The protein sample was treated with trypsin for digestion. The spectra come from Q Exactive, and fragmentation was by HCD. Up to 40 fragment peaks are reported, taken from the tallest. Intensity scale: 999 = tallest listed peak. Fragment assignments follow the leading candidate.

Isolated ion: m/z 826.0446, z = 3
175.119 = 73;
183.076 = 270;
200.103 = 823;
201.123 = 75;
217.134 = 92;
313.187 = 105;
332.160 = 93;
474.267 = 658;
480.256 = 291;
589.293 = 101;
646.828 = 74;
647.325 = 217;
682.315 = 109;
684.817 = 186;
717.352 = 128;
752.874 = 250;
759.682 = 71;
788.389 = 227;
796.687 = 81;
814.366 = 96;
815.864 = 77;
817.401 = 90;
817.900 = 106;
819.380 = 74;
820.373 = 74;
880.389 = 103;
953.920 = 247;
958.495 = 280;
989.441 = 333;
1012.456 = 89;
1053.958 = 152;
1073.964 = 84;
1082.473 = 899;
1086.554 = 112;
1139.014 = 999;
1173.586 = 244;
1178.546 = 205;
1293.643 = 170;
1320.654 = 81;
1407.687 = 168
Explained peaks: y1 +R at 175.119, y4 +GTF at 480.256, y6 +SD at 682.315, y7 +H at 819.380, y11²⁺ at 684.817, y13²⁺ +FD at 815.864, y14²⁺ +E at 880.389, y15²⁺ +F at 953.920, y16²⁺ +A at 989.441, y17²⁺ +E at 1053.958, y18²⁺ +G at 1082.473, y19²⁺ +L at 1139.014, y19³⁺ at 759.682, b2 +AQ at 200.103, b3 +L at 313.187, b7 at 717.352, y18-NH3²⁺ at 1073.964, b2-NH3 at 183.076, parent-NH3³⁺ at 820.373
Best match: AQLGEAFEFDRETYHSDGTFR
Posterior probability: 99%
Monoisotopic mass: 2475.1091 Da
Mass error: +1.2 ppm
Cleavages seen: 12 of 20
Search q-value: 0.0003
Precursor neutral mass: 2475.112 Da
Stretches of unproven order: A1-Q2, F9-D10, R11-Y14, S16-D17, G18-F20
Likely interfering peptide: FPSFSQGLAQDPTTR, charge 2, m/z 826.41; its peaks: b3 at 332.160, y4 at 474.267, y5 at 589.293, y7 at 788.389, y9 at 958.495, y10 at 1086.554, y11 at 1173.586, b11 at 1178.546, y12 at 1320.654, y13 at 1407.687